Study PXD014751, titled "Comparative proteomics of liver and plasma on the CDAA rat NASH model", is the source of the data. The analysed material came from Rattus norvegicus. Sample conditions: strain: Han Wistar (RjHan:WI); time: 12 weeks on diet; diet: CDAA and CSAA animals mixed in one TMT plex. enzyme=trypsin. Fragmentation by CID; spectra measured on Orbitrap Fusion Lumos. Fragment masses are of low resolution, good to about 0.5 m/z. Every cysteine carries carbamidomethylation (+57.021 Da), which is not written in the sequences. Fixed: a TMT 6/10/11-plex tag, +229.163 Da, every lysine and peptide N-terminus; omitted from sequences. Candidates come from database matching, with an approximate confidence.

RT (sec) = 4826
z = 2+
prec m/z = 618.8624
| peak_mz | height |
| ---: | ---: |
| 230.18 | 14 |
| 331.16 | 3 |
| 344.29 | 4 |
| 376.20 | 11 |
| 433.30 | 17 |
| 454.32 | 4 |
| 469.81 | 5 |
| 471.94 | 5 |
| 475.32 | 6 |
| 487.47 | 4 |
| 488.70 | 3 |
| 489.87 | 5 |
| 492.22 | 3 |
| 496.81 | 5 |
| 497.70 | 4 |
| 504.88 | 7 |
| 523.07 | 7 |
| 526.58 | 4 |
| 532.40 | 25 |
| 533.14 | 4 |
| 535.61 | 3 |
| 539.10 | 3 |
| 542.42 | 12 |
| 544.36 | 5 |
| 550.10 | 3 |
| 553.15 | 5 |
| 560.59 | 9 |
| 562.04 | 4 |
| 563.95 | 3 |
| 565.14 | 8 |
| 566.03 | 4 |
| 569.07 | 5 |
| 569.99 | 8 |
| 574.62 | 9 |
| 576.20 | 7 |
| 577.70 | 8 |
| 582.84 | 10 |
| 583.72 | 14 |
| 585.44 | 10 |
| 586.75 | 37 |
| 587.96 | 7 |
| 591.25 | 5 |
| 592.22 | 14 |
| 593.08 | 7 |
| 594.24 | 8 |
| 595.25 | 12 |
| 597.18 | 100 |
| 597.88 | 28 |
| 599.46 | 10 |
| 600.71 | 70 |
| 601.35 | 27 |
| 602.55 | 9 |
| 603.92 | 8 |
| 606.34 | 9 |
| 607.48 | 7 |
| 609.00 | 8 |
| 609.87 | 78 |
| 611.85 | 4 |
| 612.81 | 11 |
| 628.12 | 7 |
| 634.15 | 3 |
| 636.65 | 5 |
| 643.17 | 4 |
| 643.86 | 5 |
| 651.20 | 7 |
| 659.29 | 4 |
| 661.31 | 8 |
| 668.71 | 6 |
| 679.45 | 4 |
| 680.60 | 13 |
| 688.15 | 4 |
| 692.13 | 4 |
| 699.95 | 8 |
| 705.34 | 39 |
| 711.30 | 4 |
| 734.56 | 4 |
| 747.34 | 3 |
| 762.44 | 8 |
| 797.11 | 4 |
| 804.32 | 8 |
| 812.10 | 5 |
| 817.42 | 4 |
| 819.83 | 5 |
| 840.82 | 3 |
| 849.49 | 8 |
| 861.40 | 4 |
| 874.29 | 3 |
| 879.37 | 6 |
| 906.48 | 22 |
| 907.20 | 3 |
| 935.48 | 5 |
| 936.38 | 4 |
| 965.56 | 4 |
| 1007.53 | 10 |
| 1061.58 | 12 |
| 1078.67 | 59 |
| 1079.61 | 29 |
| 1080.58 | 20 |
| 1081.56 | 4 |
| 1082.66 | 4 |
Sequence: TGSTEVGK [0.99]
PTMs: only the fixed ones; Molecular formula: C47[13C]8H95N11[15N]2O18; Error: -2.0 ppm; Intensity explained: 22%; Bonds covered: 7 of 7; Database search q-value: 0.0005; Observed mass: 1235.710 Da; Order taken from the database: none
Ions assigned: 376.20 y1, 433.30 y2, 532.40 y3, 661.31 y4, 762.44 y5, 849.49 y6, 906.48 y7, 331.16 b1, 475.32 b3, 705.34 b5, 804.32 b6, 861.40 b7, 609.87 parent-H2O^2